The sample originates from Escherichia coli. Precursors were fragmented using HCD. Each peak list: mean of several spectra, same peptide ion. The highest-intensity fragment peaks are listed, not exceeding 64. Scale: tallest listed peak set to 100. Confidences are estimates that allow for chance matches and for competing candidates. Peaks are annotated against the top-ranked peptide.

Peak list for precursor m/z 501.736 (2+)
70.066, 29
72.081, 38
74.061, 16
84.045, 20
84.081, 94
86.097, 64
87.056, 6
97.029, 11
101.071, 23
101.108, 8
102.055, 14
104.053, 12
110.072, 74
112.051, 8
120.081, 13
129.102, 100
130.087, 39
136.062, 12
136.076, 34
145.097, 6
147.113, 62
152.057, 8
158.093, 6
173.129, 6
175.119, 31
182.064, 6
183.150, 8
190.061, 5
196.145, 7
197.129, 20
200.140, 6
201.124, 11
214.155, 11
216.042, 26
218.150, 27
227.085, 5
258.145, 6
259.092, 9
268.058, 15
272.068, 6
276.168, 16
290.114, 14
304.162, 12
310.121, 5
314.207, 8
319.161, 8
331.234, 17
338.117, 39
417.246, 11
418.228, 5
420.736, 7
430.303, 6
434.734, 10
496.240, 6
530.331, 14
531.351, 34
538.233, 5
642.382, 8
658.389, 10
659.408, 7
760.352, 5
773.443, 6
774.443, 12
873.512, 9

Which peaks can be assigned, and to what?
175.119 y1, 304.162 y2, 417.246 y3, 530.331 y4, 658.389 y5, 158.093 y1-NH3, 84.045 E-H2O immonium, 86.097 L/I immonium, 101.071 Q immonium, 102.055 E immonium, 136.076 Y immonium

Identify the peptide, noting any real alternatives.
YT[Phospho]QLIER [95%]

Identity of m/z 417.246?
The peak at m/z 417.246 is y3: the last 3 residues (IER), charge 1+.

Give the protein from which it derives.
Small ribosomal subunit protein uS15 (rpsO, P0ADZ4), residues 78 to 84.